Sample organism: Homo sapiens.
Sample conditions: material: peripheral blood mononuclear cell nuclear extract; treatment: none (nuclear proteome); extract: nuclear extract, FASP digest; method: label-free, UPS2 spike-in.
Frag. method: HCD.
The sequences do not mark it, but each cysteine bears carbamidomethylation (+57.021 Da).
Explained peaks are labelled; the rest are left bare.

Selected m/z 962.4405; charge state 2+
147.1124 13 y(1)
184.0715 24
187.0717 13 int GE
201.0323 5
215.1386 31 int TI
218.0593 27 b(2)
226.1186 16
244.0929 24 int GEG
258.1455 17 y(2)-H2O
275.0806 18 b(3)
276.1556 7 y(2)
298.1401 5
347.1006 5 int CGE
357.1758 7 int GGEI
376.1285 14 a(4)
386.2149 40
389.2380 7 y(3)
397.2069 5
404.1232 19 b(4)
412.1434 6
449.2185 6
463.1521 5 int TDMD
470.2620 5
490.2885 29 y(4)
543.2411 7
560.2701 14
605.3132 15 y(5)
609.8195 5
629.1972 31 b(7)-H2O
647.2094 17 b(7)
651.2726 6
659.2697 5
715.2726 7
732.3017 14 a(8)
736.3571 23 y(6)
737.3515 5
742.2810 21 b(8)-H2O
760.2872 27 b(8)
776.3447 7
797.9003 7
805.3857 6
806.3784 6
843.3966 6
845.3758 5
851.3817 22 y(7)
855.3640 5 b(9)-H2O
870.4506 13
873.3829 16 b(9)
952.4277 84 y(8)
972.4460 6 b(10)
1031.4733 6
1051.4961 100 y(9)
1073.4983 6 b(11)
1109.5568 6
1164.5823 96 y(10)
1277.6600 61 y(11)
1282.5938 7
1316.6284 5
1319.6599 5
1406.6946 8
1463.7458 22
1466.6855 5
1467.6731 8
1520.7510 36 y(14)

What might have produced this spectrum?
GCGEGGEIIVTDMDTIEK
Match probability: 99%
Alternatives: none close

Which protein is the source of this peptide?
Ubiquitin-like modifier-activating enzyme 1 (UBA1, P22314), residues 493 to 510.

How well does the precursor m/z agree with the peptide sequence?
The theoretical value, m/z 962.4373, yields a relative error of +3.3 ppm.